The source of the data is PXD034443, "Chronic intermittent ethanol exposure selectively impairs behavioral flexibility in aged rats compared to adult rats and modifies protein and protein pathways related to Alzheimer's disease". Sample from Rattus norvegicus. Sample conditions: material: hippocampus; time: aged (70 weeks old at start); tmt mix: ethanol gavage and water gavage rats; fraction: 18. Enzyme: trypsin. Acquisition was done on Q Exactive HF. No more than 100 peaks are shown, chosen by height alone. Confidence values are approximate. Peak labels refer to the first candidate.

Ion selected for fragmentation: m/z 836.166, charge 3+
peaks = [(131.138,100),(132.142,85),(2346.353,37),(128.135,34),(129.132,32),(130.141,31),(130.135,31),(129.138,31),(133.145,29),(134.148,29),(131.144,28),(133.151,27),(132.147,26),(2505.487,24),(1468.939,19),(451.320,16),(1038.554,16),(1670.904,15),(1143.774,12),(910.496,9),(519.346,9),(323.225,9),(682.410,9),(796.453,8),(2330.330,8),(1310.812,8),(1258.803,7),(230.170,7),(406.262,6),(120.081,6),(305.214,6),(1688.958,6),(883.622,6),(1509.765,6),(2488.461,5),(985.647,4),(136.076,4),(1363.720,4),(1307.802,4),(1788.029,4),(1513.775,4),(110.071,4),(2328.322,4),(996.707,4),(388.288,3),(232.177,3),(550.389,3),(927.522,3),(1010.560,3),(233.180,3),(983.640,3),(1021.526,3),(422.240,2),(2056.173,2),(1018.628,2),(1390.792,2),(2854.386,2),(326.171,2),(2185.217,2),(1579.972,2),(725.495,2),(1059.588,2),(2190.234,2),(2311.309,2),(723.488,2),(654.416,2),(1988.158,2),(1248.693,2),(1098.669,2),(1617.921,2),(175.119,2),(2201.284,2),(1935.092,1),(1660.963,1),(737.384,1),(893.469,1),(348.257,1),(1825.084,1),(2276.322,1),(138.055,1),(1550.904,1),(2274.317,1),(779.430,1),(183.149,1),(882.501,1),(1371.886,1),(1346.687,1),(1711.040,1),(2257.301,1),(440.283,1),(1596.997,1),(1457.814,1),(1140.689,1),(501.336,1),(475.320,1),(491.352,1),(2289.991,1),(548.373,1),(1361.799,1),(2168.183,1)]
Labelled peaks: y(1) +K[TMTpro] = 451.320; y(2) +K[TMTpro] = 883.622; y(3) +L = 996.707; y(4) +F = 1143.774; y(5) +D = 1258.803; y(6) +I = 1371.886; y(7) +P = 1468.939; y(8) +Q = 1596.997; y(9) +N = 1711.040; y(10) +N = 1825.084; y(11) +Y = 1988.158; b(1) +[TMTpro]-T = 406.262; b(2) +L = 519.346; b(3) +Y = 682.410; b(4) +N = 796.453; b(5) +N = 910.496; b(6) +Q = 1038.554; b(8) +PI = 1248.693; b(9) +D = 1363.720; b(12) +FLK[TMTpro] = 2056.173; y(8)-NH3 = 1579.972; b(2)-H2O = 501.336; b(4)-NH3 = 779.430; b(5)-NH3 = 893.469; b(6)-NH3 = 1021.526; b(9)-NH3 = 1346.687; a(2) = 491.352; a(3) = 654.416; a(5) = 882.501; a(6) = 1010.560; internal PID = 326.171; internal PIDFLK[TMTpro] = 1018.628; immonium F = 120.081; immonium Y = 136.076; intact tag = 305.214; tag reporter = 128.135; tag reporter = 129.132; tag reporter = 129.138; tag reporter = 130.135; tag reporter = 130.141; tag reporter = 131.138; tag reporter = 131.144; tag reporter = 132.142; tag reporter = 132.147; tag reporter = 133.145; tag reporter = 133.151; tag reporter = 134.148
Peptide candidates:
1. [TMTpro]-TLYNNQPIDFLK[TMTpro]K[TMTpro] (prob. 99%)
Chemical formula: C98[13C]21H191N21[15N]6O30 | Theoretical neutral mass: 2505.4777 Da | Cleavages seen: 12 of 12 | From protein: Bleomycin hydrolase (Blmh, P70645) | Species: Rattus norvegicus